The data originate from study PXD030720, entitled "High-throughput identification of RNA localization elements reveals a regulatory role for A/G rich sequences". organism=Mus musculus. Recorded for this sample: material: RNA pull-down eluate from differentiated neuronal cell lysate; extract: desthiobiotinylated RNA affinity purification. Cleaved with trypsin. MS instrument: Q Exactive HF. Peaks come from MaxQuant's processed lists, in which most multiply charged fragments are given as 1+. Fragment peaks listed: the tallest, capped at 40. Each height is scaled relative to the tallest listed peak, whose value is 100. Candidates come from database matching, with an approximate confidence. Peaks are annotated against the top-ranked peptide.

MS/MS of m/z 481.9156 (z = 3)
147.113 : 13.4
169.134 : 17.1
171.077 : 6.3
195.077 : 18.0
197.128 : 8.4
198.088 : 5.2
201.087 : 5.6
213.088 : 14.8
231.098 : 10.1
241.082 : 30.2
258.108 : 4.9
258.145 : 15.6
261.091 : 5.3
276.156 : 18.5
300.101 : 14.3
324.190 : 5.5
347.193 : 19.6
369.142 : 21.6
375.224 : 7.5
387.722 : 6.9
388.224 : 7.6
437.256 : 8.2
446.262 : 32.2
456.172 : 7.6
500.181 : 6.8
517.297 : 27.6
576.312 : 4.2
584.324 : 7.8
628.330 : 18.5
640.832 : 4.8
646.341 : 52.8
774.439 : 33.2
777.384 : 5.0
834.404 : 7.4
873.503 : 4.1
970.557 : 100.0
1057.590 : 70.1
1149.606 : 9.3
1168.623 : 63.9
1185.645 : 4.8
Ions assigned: 147.113 y1, 276.156 y2, 347.193 y3, 446.262 y4, 646.341 y6, 774.439 y7, 387.722 y7++, 873.503 y8, 437.256 y8++, 970.557 y9, 1057.590 y10, 1185.645 y11, 258.145 y2-H2O, 628.330 y6-H2O, 1168.623 y11-NH3, 584.324 y11-H2O++, 241.082 b2-H2O, 369.142 b3-H2O, 456.172 b4-H2O, 231.098 a2, 169.134 internal PV-CO, 197.128 internal PV, 201.087 internal AE, 258.108 internal EQ
Sequence: EEQSPVKAEVAEK
Estimated probability: 0.98
Modified residues: none; Molecular formula: C61H102N16O24; Mass error: -0.2 ppm; Explained intensity: 79%; Cleavages seen: 10 of 12; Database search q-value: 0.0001; Protein: Microtubule-associated protein 1B (Map1b, P14873); Precursor neutral mass: 1442.725 Da; Order not shown by the fragments: A8-E9